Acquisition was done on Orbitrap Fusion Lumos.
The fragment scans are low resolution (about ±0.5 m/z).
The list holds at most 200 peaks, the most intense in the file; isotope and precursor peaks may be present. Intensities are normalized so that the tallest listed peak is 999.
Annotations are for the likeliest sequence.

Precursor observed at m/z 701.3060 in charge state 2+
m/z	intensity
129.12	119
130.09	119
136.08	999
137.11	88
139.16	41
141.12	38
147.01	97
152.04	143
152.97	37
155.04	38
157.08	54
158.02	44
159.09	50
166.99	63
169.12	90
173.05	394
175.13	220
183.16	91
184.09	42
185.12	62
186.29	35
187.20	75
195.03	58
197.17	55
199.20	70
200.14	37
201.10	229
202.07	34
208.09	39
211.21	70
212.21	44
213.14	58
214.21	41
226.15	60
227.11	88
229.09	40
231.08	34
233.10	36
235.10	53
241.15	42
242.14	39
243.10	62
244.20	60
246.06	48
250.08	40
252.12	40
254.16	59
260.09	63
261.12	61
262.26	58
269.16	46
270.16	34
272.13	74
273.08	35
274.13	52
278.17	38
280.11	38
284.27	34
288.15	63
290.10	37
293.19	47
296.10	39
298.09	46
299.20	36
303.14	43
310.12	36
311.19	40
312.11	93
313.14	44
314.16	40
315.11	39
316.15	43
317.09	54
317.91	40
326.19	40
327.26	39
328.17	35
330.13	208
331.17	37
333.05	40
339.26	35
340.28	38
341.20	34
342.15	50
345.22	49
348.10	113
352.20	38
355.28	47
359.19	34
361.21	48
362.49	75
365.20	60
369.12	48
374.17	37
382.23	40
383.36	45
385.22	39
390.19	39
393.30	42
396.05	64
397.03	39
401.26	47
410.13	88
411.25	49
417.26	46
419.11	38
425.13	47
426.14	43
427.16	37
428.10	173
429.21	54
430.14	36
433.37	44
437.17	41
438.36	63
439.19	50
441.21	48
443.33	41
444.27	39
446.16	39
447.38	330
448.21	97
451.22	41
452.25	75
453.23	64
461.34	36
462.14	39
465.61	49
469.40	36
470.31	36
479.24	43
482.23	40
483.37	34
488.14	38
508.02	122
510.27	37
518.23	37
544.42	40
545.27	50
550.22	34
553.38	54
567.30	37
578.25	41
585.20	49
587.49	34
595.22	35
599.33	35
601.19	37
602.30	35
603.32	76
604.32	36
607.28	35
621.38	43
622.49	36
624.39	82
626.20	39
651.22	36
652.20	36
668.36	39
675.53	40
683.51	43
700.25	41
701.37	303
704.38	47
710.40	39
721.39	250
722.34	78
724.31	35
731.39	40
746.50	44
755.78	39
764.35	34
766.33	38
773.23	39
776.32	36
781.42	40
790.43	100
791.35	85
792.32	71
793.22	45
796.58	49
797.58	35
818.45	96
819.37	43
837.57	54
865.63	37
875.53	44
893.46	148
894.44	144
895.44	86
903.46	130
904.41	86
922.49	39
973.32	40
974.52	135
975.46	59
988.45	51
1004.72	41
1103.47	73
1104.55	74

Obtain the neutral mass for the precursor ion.
Evaluating 2 × (m/z − 1.00728) gives 1400.597 Da.

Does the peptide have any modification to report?
Yes. To report: phosphorylation on S6.

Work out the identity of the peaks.
175.13 y1, 290.10 y2, 567.30 y4, 624.39 y5, 721.39 y6, 201.10 b2, 330.13 b3, 401.26 b4, 790.43 y7-H3PO4, 903.46 y8-H3PO4, 974.52 y9-H3PO4, 1103.47 y10-H3PO4, 183.16 b2-H2O, 312.11 b3-H2O, 173.05 a2, 136.08 Y immonium, 722.34 y6 isotope, 904.41 y8-H3PO4 isotope, 975.46 y9-H3PO4 isotope

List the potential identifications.
SLEALS[+79.9663]PGNYDR [99%]

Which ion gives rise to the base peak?
Ion Y immonium is the peak at m/z 136.08: the immonium ion of tyrosine.